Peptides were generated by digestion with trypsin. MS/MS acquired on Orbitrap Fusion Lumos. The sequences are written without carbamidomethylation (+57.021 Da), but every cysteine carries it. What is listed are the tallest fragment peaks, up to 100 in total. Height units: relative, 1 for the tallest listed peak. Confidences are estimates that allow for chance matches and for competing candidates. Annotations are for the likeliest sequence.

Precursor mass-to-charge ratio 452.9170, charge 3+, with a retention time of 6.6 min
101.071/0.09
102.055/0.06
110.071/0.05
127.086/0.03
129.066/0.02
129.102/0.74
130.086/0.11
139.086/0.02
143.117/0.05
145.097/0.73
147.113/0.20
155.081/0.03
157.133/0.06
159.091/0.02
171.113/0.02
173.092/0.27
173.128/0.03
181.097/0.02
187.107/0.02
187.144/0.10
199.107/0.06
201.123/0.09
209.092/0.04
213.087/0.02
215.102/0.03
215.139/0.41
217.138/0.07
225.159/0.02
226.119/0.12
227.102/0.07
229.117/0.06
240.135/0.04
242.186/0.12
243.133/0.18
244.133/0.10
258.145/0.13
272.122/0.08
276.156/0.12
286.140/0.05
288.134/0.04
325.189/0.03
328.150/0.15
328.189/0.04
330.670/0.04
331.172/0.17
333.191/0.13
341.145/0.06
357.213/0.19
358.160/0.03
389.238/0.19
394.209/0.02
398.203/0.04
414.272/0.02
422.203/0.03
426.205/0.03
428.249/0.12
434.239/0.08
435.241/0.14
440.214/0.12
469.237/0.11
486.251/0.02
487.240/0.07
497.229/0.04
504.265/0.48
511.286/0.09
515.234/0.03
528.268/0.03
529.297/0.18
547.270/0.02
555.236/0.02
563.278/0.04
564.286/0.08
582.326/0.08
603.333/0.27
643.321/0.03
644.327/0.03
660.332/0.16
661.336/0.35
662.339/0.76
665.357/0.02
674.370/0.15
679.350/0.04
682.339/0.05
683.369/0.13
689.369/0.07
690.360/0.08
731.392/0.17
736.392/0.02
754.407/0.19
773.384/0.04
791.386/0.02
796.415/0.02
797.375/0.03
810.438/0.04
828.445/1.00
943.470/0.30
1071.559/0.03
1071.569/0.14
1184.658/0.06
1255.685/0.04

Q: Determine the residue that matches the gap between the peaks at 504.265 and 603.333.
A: The separation is 99.068, consistent with valine (V) at residue mass 99.068.

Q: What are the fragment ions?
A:
y1 147.113
y2 276.156
y3 389.238
y4 504.265
y5 603.333
y6 674.370
y7 731.392
y8 828.445
y9 943.470
y10 1071.569
y11 1184.658
y12 1255.685
b2 173.092
b4 414.272
b5 529.297
b7 683.369
b8 754.407
y1-H2O 129.102
y1-NH3 130.086
y2-H2O 258.145
y4-H2O 486.251
y4-NH3 487.240
y8-H2O 810.438
b2-H2O 155.081
b5-H2O 511.286
b7-H2O 665.357
b8-H2O 736.392
a2 145.097
internal GA-CO 101.071
internal GA 129.066
internal AV-CO 143.117
internal AV 171.113
internal VD-CO 187.107
internal DL-CO 201.123
internal DP 213.087
internal VD 215.102
internal LE-CO 215.139
internal PGA 226.119
internal DL 229.117
internal LK 242.186
internal LE 243.133
internal AVD 286.140
internal PGAV 325.189
internal VDL 328.189
internal DPGA 341.145
internal LKD 357.213
internal DLE 358.160
internal KDPG 398.203
internal ALKD 428.249
internal PGAVD 440.214
imm(E) 102.055

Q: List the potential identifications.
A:
  TALKDPGAVDLEK (99%)

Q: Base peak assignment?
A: m/z 828.445 = y8; the last 8 residues (PGAVDLEK), charge 1+.

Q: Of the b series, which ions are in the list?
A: b2, b4, b5, b7 and b8.